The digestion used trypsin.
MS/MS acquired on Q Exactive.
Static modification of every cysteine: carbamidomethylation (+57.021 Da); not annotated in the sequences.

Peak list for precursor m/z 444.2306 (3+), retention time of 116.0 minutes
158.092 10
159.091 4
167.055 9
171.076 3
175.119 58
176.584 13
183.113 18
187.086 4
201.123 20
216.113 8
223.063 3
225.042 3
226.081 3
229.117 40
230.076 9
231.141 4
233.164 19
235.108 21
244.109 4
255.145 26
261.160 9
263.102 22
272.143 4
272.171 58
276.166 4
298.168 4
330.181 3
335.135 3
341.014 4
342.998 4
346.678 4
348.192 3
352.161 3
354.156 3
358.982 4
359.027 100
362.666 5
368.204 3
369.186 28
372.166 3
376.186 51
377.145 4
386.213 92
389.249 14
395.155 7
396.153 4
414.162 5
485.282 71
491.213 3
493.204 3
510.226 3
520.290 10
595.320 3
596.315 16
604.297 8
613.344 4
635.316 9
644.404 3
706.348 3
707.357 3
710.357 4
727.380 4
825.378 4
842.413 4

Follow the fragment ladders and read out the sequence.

With a charge of 3+, the precursor at m/z 444.2306 amounts to 1329.670 Da as a neutral molecule.

y series read C-terminus first; origin at water plus a proton (19.018):
y1 175.119: +156.101 = R
y2 272.171: +97.052 = P
y3 386.213: +114.042 = N
y4 485.282: +99.069 = V
y5 613.344: +128.062 = Q
y6 727.380: +114.036 = N
y7 842.413: +115.033 = D
Delta mass, final y ion to intact peptide (MH+): 488.26 = a gap (residues unknown)

b series read N-terminus first; origin at a proton (1.007):
b2 229.117: +228.110 = possibly D + L/I, or E + V, or M + P (order not shown)
b3 376.186: +147.069 = F
b5 604.297: +228.111 = possibly D + L/I, or E + V, or M + P (order not shown)

From b 376.186, y 842.413 and the neutral mass: 113.09 = L/I

These singly charged ions give only part of the sequence: <gap 228.110>FLDNQVNPR. Leu and Ile weigh the same, so both are written L.

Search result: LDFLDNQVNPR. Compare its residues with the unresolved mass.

228.110 = LD (calculated 228.111)
The peptide's calculated mass is 1329.668 Da.

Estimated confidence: high
Fragment annotation: 386.213: y3+, 485.282: y4+, 175.119: y1+, 272.171: y2+, 376.186: b3+, 229.117: b2+, 369.186: y3-NH3+, 255.145: y2-NH3+, 263.102: int. DF, 235.108: int. DF-CO, 201.123: a2+, 233.164: int. FL-CO, 596.315: y5-NH3+, 158.092: y1-NH3+, 261.160: int. FL, 230.076: int. DN, 604.297: b5+, 842.413: y7+, 825.378: y7-NH3+, 727.380: y6+, 613.344: y5+, 710.357: y6-NH3+, 368.204: y3-H2O+, 348.192: a3+, 491.213: int. DFLD